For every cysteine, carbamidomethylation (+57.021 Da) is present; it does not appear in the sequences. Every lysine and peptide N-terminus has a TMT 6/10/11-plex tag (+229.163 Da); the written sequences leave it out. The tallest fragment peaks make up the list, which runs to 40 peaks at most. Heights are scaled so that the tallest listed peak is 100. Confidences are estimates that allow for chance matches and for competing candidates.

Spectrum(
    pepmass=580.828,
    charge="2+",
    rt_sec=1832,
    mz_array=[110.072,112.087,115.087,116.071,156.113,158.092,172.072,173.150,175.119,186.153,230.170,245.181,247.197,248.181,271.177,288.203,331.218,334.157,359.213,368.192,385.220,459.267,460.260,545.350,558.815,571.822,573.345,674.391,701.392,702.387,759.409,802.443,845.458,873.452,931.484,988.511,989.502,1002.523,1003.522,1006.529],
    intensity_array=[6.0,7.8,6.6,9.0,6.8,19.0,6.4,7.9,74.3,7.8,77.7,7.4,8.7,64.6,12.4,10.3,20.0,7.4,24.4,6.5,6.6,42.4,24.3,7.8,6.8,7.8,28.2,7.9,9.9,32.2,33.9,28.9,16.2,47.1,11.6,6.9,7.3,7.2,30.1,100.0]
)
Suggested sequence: ETLEGNLR
Posterior probability: 0.99
Chemical formula: C46[13C]4H86N13[15N]O17 | Theoretical neutral mass: 1159.6400 Da | Bonds covered: 7 of 7 | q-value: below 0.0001 | Residues the ladder does not order: none
Labelled peaks: 112.087 = imm(R-NH3) | 158.092 = y1-NH3 | 172.072 = int. GN | 175.119 = y1 | 230.170 = cleaved tag | 271.177 = y2-NH3 | 288.203 = y2 | 331.218 = a1 | 359.213 = b1 | 385.220 = y3-NH3 | 459.267 = y4 | 460.260 = b2 | 545.350 = a3 | 571.822 = precursor-H2O²⁺ | 573.345 = b3 | 674.391 = a4 | 701.392 = y6 | 702.387 = b4 | 759.409 = b5 | 802.443 = y7 | 845.458 = a6 | 873.452 = b6

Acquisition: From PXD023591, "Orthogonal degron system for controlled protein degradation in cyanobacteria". Biological source: Synechococcus elongatus PCC 7942 = FACHB-805. Sample details: strain: PCC 7942; method: TMT labelling, nanoLC-MS/MS Q Exactive HF-X, HCD DDA; mixed conditions: uninduced, 2 h induced, 4 h induced degron system (3 replicates each). Digest: trypsin.